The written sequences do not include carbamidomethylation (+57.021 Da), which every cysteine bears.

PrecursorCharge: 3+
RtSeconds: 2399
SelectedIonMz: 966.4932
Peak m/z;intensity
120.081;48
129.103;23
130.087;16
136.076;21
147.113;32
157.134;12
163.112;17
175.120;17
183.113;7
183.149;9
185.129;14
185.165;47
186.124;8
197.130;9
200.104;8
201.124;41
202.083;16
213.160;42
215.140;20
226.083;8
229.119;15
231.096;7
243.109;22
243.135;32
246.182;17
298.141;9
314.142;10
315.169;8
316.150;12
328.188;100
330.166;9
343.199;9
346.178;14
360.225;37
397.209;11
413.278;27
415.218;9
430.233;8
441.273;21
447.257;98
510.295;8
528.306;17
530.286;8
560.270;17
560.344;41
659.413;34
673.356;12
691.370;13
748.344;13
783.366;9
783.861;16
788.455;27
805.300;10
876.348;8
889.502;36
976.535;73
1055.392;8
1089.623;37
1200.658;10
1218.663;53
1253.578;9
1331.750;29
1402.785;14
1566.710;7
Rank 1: LVDISYGGEN[Deamidated]GFNQAIELSTEVLSNVK - 80%
Measured neutral mass: 2896.458 Da
Peak identities:
328.19,b3
447.26,y4
976.54,y9
1218.66,y11
120.08,immonium F
185.17,a2
213.16,b2
560.34,y5
201.12,int(IS)
360.23,y3
1089.62,y10
889.50,y8
659.41,y6
243.14,int(IE)
147.11,y1
1331.75,y12
413.28,a4
788.46,y7
129.10,y1-18
243.11,int(NQ)
136.08,immonium Y
441.27,b4
215.14,int(IE-28)
246.18,y2
528.31,b5
130.09,y1-17
202.08,int(SN)
229.12,int(DI)
185.13,int(AI)
1402.79,y13
691.37,b6
157.13,int(AI-28)
673.36,b6-18
316.15,int(DIS)
1200.66,y11-18
343.20,y3-17
415.22,int(VDIS)
298.14,int(DIS-18)
330.17,int(ELS)
1253.58,b12
200.10,int(QA)
510.30,b5-18
315.17,int(LSN)
430.23,y4-17
183.11,int(IS-18)
231.10,int(TE)
1566.71,b15

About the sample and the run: The analysed material came from Homo sapiens. Recorded for this sample: strain: Panc-1; material: pancreatic ductal adenocarcinoma cells; treatment: pull-down with bait Flag-PAI-1; extract: anti-Flag immunoprecipitate. Proteins were subjected to digestion with trypsin. Instrument and fragmentation method: Q Exactive Plus, HCD.